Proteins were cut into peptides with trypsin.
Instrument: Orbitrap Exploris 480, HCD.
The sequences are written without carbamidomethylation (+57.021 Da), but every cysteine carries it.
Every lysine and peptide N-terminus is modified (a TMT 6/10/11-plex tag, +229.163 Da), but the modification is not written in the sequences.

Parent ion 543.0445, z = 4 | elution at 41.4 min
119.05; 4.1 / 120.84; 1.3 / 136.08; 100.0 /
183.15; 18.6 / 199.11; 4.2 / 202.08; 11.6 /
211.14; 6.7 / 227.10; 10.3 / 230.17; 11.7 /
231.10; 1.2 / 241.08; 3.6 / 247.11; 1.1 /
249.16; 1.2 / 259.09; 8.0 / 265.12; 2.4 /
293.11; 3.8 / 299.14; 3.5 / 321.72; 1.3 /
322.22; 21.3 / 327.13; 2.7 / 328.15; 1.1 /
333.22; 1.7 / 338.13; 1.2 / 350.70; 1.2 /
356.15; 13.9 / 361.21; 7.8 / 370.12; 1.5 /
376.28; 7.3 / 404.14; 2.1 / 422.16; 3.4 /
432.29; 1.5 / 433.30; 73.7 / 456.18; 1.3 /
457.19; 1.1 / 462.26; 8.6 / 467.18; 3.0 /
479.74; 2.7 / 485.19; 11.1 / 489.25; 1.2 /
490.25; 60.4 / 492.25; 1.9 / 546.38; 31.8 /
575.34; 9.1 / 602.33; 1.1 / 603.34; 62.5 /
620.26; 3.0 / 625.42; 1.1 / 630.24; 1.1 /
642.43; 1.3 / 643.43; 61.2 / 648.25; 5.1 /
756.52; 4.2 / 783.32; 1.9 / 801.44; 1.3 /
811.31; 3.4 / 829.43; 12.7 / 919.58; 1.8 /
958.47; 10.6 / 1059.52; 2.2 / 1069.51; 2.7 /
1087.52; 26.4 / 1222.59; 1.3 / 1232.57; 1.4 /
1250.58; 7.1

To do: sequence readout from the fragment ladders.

The precursor appears at m/z 543.0445 with charge 4+; its neutral mass is 2168.149 Da.

y ladder from the C-terminus, baseline water + proton = 19.018:
y1 376.28: +357.26 = K(+229.16)
y2 433.30: +57.02 = G
y3 546.38: +113.08 = L/I
y4 643.43: +97.05 = P
y5 756.52: +113.09 = L/I
y6 919.58: +163.06 = Y
From the final y ion to the full peptide (MH+): 1249.58 = a gap, not read here

Take a proton (1.007) as the start and read the b series from the N-terminus:
b1 361.21: +360.20 = M with the terminal +229.16
b2 490.25: +129.04 = E
b3 603.34: +113.09 = L/I
b5 829.43: +226.09 = maybe E + P; order not shown
b6 958.47: +129.04 = E
b7 1087.52: +129.05 = E
b8 1250.58: +163.06 = Y

Putting the steps together: MEL{226.09}EEYYLPLGK. This is not a full sequence. L = Leu or Ile.

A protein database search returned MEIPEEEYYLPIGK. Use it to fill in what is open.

226.09 Da is PE, whose residues add up to 226.095.
Peptide mass: 2168.148 Da (calculated).

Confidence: 0.99
Fragment annotation: 136.08 Imm-Y | 183.15 int(IP-CO) | 199.11 int(PE-CO) | 211.14 int(IP) | 227.10 int(PE) | 230.17 whole tag | 231.10 int(EE-CO) | 241.08 int(EE-H2O) | 259.09 int(EE) | 265.12 int(EY-CO) | 293.11 int(EY) | 299.14 int(YY-CO) | 322.22 y4^2+ | 327.13 int(YY) | 333.22 a1 | 338.13 int(PEE-H2O) | 356.15 int(PEE) | 361.21 b1 | 376.28 y1 | 404.14 int(EEY-H2O) | 422.16 int(EEY) | 433.30 y2 | 456.18 int(EYY) | 462.26 a2 | 485.19 int(PEEE) | 490.25 b2 | 546.38 y3 | 575.34 a3 | 603.34 b3 | 625.42 y4-H2O | 643.43 y4 | 648.25 int(PEEEY) | 756.52 y5 | 801.44 a5 | 811.31 int(PEEEYY) | 829.43 b5 | 919.58 y6 | 958.47 b6 | 1059.52 a7 | 1069.51 b7-H2O | 1087.52 b7 | 1222.59 a8 | 1232.57 b8-H2O | 1250.58 b8